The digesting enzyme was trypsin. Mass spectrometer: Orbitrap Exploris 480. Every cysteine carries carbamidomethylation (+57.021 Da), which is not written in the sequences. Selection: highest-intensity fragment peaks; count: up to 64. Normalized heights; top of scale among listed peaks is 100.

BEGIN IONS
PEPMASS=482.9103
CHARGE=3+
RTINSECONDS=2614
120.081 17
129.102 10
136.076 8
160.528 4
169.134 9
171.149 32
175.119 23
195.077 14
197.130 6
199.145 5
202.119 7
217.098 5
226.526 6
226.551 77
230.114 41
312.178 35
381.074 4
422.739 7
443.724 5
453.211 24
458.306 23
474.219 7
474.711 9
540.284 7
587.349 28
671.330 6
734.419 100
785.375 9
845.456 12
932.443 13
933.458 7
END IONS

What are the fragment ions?
175.119 y1 +R; 312.178 y2 +H; 540.284 y4 +LD; 671.330 y5 +M; 785.375 y6 +N; 932.443 y7 +F; 199.145 b2 +VV; 171.149 a2; 120.081 Imm-F

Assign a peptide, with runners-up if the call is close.
VVSTQFNMLDHR 99%

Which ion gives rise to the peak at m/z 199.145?
It is b2 at m/z 199.145: the first 2 residues (VV), charge 1+.

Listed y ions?
y1, y2, y4, y5, y6 and y7.